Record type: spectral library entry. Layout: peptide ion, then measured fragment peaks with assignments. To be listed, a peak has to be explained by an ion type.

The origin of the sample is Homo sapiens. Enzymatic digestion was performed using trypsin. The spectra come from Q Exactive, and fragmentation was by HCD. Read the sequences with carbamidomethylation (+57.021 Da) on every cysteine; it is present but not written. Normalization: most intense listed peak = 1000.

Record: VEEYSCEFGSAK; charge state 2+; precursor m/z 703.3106
102.056 | 162 = immonium E;
120.082 | 206 = immonium F;
129.104 | 239 = y1-H2O;
130.088 | 76 = y1-NH3;
136.077 | 243 = immonium Y;
147.115 | 182 = y1;
201.126 | 931 = a2;
218.152 | 83 = y2;
229.121 | 1000 = b2;
251.106 | 88 = int(YS);
259.096 | 156 = int(EE);
305.185 | 86 = y3;
358.165 | 334 = b3;
362.211 | 273 = y4;
443.201 | 84 = y8++;
509.278 | 270 = y5;
638.325 | 168 = y6;
798.356 | 262 = y7;
885.389 | 609 = y8;
1048.453 | 412 = y9;
1159.495 | 97 = y10-H2O;
1177.505 | 432 = y10;
1306.547 | 92 = y11
Confidence: confident, 99%

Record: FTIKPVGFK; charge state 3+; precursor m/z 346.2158
72.082 | 56 = immonium V;
74.061 | 21 = y1++;
84.082 | 160 = immonium K-NH3;
86.097 | 318 = immonium L/I;
120.082 | 1000 = immonium F;
129.104 | 572 = y1-H2O;
130.088 | 67 = y1-NH3;
147.115 | 183 = y1;
176.108 | 89 = y3++;
197.132 | 35 = int(PV);
221.130 | 80 = a2;
231.115 | 18 = b2-H2O;
242.190 | 26 = int(IK);
249.124 | 21 = b2;
254.155 | 21 = int(PVG);
294.186 | 34 = y2;
329.709 | 26 = y6-NH3++;
338.213 | 32 = y6++;
351.208 | 63 = y3;
401.226 | 41 = int(PVGF);
445.285 | 66 = y8++;
450.274 | 20 = y4;
547.330 | 266 = y5;
675.427 | 120 = y6
Confidence: confident, 99%